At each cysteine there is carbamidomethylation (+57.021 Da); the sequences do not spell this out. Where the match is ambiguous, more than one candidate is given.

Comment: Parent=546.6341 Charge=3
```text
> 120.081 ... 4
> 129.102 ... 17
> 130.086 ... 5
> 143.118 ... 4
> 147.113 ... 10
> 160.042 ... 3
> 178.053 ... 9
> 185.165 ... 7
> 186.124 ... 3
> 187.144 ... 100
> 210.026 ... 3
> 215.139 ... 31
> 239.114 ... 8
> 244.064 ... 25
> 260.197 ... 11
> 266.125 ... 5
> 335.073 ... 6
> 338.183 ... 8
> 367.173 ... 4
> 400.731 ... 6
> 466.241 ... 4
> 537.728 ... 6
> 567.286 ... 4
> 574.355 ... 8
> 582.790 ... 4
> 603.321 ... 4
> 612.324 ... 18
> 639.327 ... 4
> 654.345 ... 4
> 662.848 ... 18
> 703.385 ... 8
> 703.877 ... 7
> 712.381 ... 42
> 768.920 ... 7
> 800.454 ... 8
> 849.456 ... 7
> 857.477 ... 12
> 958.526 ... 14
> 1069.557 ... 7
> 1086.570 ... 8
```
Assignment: TLVTHQTGPEGKEIK (almost certain)
Modifications: none | Theoretical neutral mass: 1636.8784 Da | Mass error: +1.2 ppm | Protein match: Succinate--CoA ligase [ADP-forming] subunit beta (sucC, P66871) | Location: 80-94 | Organism: Staphylococcus aureus | Neutral mass: 1636.880 Da | Residues the ladder does not order: P9-E10, G11-E13
Annotation: 187.144 -> a2; 712.381 -> y13++; 215.139 -> b2; 662.848 -> y12++; 612.324 -> y11++; 129.102 -> y1-H2O; 958.526 -> y9; 857.477 -> y8; 260.197 -> y2; 147.113 -> y1; 800.454 -> y7; 239.114 -> int(TH); 338.183 -> int(VTH); 1086.570 -> y10; 574.355 -> y5; 768.920 -> y14++; 703.877 -> y13-NH3++; 1069.557 -> y10-NH3; 400.731 -> y7++; 266.125 -> int(HQ); 130.086 -> y1-NH3; 367.173 -> int(THQ); 654.345 -> int(PEGKEI); 603.321 -> y11-H2O++; 466.241 -> int(VTHQ); 186.124 -> int(GK)

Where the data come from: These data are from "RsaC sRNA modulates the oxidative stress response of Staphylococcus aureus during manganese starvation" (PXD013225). organism=Staphylococcus aureus. Recorded for this sample: material: cytoplasmic proteins; method: label-free nanoLC-MS/MS. Proteins were subjected to digestion with trypsin.